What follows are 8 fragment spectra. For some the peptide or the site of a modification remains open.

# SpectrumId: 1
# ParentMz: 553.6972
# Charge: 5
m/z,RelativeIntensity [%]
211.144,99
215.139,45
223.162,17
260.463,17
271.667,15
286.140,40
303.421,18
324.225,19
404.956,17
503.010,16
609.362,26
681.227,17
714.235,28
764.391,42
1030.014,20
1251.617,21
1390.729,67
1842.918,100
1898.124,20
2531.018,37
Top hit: LTPLLGLDVWEHSYYLKYQNRR
Conf.: 60%
Fragment ions: b2 (215.139); int(GLD) (286.140); int(PLL) (324.225); int(PLLGLD) (609.362); y11++ (764.391); y10 (1390.729); y13 (1842.918)

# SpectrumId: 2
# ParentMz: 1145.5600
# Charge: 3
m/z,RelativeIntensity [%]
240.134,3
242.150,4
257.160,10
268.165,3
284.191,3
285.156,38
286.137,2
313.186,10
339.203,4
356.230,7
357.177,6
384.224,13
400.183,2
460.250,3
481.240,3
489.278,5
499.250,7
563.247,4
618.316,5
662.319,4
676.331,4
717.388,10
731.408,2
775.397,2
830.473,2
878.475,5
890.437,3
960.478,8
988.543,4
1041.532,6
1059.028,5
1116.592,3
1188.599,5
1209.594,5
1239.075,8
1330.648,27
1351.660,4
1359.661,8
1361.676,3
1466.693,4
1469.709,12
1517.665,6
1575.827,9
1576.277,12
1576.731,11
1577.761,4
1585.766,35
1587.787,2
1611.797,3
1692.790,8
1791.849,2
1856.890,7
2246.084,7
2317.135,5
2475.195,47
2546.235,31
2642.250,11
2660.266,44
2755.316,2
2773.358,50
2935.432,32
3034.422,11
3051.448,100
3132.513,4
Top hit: AAAAVDYLNAGTAEFLRDPEGNFYFIEINSR
Conf.: 99%
Fragment ions: int(AAV) (242.150); a4 (257.160); b4 (285.156); int(AAAV) (313.186); a5 (356.230); int(EIN) (357.177); b5 (384.224); b6-H2O (481.240); y4 (489.278); b6 (499.250); y5 (618.316); b7 (662.319); y6 (731.408); b8 (775.397); y7 (878.475); b10 (960.478); y8 (1041.532); y17++ (1059.028); y9 (1188.599); y20++ (1209.594); y23++ (1330.648); y11 (1359.661); y13 (1585.766); y15 (1856.890); y18 (2246.084); y19 (2317.135); y21 (2475.195); y22 (2546.235); y23-H2O (2642.250); y23 (2660.266); y24-H2O (2755.316); y24 (2773.358); y26-NH3 (3034.422); y26 (3051.448); y27-H2O (3132.513)

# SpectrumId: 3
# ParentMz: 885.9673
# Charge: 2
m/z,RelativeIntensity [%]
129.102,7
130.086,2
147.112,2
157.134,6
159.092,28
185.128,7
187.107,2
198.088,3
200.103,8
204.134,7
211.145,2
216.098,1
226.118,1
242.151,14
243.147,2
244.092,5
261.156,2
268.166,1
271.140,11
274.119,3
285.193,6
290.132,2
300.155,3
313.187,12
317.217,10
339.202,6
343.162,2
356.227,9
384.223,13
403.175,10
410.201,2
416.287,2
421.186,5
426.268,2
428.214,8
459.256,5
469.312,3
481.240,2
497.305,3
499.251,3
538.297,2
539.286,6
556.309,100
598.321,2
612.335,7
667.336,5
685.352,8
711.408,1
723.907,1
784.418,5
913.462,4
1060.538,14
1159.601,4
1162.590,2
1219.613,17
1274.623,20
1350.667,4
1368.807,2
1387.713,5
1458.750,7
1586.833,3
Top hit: LAGAALDVFEVEPPTNK
Conf.: 99%
Fragment ions: y1-H2O (129.102); y1-NH3 (130.086); y1 (147.112); a2 (157.134); b2 (185.128); int(TN-H2O) (198.088); int(AGA) (200.103); int(TN) (216.098); b3 (242.151); y2-H2O (243.147); y2 (261.156); int(AGAA) (271.140); a4 (285.193); int(ALD) (300.155); b4 (313.187); a5 (356.227); b5 (384.223); int(PPTN) (410.201); y4 (459.256); a6 (469.312); b6 (497.305); y5-H2O (538.297); y5-NH3 (539.286); y5 (556.309); b7 (612.335); y6-H2O (667.336); y6 (685.352); b8 (711.408); y7 (784.418); y8 (913.462); y9 (1060.538); y10 (1159.601); y11 (1274.623); y12 (1387.713); y13 (1458.750)

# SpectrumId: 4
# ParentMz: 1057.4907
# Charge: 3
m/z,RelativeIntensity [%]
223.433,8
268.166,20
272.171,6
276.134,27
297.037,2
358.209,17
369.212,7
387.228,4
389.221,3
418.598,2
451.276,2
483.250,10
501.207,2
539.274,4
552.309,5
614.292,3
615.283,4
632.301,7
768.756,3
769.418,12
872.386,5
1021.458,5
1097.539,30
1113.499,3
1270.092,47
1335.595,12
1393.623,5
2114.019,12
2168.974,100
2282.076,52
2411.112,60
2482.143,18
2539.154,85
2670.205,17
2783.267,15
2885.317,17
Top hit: ATITNMGAEIGATC(cam)SVFAYDERMETYLR
Conf.: 90%
Fragment ions: b3-H2O (268.166); b4-H2O (369.212); b4 (387.228); b5-H2O (483.250); y4 (552.309); b6-H2O (614.292); b6-NH3 (615.283); b6 (632.301); b9-NH3 (872.386); y8 (1097.539); y22++ (1270.092); y23++ (1335.595); y18 (2168.974); y19 (2282.076); y20 (2411.112); y21 (2482.143); y22 (2539.154); y23 (2670.205); y25 (2885.317)

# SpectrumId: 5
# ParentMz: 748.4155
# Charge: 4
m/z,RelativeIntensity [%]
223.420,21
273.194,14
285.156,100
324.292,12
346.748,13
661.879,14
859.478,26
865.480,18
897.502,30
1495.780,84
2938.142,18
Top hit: GQVIVLGATNRPESLDPALRRPGRFDR
Conf.: 60%
Fragment ions: b3 (285.156); y11-H2O++ (661.879); b17-H2O++ (865.480)

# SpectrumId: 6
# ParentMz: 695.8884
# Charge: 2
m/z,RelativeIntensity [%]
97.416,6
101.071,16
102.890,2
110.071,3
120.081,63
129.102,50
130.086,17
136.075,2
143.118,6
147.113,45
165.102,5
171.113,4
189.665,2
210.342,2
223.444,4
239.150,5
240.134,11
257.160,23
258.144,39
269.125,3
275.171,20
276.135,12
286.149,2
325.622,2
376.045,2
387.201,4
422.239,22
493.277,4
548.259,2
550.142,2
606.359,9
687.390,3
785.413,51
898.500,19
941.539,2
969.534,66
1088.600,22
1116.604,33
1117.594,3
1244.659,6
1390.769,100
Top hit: ERGITIDLAFQK
Conf.: 99%
Fragment ions: imm Q (101.071); imm F (120.081); y1-H2O (129.102); y1-NH3 (130.086); int(GI-CO) (143.118); y1 (147.113); int(GI) (171.113); y2-H2O (257.160); y2-NH3 (258.144); b2-NH3 (269.125); y2 (275.171); int(FQ) (276.135); b2 (286.149); y3 (422.239); y4 (493.277); y5 (606.359); b7 (785.413); b8 (898.500); a9 (941.539); b9 (969.534); y10-NH3 (1088.600); b10 (1116.604); b11 (1244.659); prec (1390.769)

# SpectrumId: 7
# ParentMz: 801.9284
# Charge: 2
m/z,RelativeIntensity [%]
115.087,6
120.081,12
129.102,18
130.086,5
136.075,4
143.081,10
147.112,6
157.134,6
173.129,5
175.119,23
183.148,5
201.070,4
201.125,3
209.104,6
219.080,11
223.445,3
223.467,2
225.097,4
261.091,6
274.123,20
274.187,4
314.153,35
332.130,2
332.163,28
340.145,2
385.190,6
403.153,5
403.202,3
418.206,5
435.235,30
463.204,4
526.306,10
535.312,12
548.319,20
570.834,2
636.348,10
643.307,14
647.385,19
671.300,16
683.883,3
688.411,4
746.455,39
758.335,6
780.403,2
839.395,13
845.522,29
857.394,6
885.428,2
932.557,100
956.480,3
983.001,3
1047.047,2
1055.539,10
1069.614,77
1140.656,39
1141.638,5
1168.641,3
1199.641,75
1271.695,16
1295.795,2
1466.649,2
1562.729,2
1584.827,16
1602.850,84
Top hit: MSIMAHSVVVLPYR
Conf.: 99%
Fragment ions: imm Y (136.075); int(SI-CO) (173.129); y1 (175.119); b2-H2O (201.070); int(SI) (201.125); int(AH) (209.104); b2 (219.080); int(HS) (225.097); b3-H2O (314.153); b3 (332.163); int(MAH) (340.145); int(SIMA) (403.202); y3-NH3 (418.206); y3 (435.235); b4 (463.204); y9-H2O++ (526.306); y9++ (535.312); y4 (548.319); y10++ (570.834); y11++ (636.348); a6 (643.307); y5 (647.385); b6 (671.300); y12-H2O++ (683.883); y6 (746.455); b7 (758.335); b8-H2O (839.395); y7 (845.522); b8 (857.394); y8 (932.557); b9 (956.480); b10 (1055.539); y9 (1069.614); y10 (1140.656); y11 (1271.695); prec (1602.850)

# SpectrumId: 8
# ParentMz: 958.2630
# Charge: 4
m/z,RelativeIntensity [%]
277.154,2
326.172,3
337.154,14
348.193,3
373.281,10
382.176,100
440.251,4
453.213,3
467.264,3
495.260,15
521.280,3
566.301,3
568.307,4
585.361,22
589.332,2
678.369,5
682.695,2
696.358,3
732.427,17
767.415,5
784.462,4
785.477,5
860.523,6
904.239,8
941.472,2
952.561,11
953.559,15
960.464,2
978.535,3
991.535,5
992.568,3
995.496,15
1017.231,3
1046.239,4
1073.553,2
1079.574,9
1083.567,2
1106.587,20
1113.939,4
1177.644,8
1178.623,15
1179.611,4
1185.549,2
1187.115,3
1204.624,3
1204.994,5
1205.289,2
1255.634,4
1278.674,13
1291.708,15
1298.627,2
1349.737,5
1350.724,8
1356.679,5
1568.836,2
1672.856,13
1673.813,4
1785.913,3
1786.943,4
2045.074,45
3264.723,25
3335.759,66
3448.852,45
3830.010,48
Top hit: AFYIAESGRPGPVLVDIPKDVQQATADMKFPDLIK
Conf.: 90%
Fragment ions: int(YI) (277.154); int(DIP) (326.172); int(YIA) (348.193); y3 (373.281); b3 (382.176); int(PKDV) (440.251); a4 (467.264); b4 (495.260); b5 (566.301); int(PKDVQ) (568.307); y5 (585.361); y6 (732.427); y7 (860.523); b9 (995.496); y19++ (1079.574); y9 (1106.587); y11 (1278.674); b16 (1672.856); b33++ (1785.913); y18 (2045.074); y30 (3264.723); y31 (3335.759); y32 (3448.852); prec (3830.010)

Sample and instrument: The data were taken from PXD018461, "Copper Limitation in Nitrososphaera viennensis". Sample from Nitrososphaera viennensis EN76. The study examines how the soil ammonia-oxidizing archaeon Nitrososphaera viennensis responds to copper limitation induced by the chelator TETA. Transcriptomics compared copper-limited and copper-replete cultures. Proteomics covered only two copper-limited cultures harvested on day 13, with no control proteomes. The proteins had been digested by trypsin. The data come from Q Exactive Plus. Processing: isotope clusters collapsed and converted to charge 1; other peaks left as measured.